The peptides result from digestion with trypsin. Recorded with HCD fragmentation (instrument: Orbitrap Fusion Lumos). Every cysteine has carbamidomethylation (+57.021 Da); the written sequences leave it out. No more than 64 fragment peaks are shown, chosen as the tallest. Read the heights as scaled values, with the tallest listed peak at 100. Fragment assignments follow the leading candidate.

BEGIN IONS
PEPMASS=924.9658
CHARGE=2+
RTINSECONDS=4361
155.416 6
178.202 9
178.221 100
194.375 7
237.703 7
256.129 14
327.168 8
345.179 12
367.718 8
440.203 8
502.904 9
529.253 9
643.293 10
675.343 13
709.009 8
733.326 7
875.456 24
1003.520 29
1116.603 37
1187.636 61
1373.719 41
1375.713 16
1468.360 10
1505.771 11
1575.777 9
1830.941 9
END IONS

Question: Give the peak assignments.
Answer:
m/z 675.343: y4
m/z 875.456: y6
m/z 1003.520: y7
m/z 1116.603: y8
m/z 1187.636: y9
m/z 1373.719: y10
m/z 1575.777: y12
m/z 345.179: b4
m/z 733.326: b7
m/z 256.129: b3-H2O
m/z 327.168: b4-H2O

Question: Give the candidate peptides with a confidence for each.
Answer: TTAAMWALQTVEK[+114.0429]ER - 0.99

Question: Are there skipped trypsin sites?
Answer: No.

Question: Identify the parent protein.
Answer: Transmembrane protein 205 (TMEM205, Q6UW68), residues 110 to 124.